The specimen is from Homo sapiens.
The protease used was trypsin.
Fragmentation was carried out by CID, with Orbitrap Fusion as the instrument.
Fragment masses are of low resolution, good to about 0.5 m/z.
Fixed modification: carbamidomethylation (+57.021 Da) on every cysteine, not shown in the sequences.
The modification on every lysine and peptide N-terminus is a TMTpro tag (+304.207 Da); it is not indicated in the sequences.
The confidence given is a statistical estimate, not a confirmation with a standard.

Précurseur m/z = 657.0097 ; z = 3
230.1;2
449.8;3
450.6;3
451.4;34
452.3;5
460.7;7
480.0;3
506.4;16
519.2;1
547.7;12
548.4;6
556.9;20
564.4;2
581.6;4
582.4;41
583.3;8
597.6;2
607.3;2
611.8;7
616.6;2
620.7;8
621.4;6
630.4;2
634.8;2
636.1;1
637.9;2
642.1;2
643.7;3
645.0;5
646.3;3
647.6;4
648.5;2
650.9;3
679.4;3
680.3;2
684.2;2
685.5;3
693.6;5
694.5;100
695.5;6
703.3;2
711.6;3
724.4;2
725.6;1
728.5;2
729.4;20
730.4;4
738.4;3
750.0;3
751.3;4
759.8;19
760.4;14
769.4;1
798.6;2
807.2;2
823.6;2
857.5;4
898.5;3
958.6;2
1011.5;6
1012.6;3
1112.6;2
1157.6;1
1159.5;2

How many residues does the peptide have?
It contains 12 residues.

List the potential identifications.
{"SAGSMCITQFMK": 0.99}

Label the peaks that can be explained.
{"449.8": "b6++", "451.4": "y1", "452.3": "y1 iso1", "506.4": "b7++", "547.7": "b8-H2O++", "556.9": "b8++", "564.4": "y2-H2O", "582.4": "y2", "583.3": "y2 iso1", "607.3": "b4", "611.8": "b9-H2O++", "616.6": "y7++", "620.7": "b9++", "694.5": "b10++", "729.4": "y3", "730.4": "y3 iso1", "738.4": "b5", "759.8": "b11++", "857.5": "y4", "898.5": "b6", "1011.5": "b7", "1012.6": "b7 iso1", "1112.6": "b8"}

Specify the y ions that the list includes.
y1, y2, y3, y4 and y7.

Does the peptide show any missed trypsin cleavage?
None.

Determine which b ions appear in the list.
b4, b5, b6, b7, b8, b9, b10 and b11.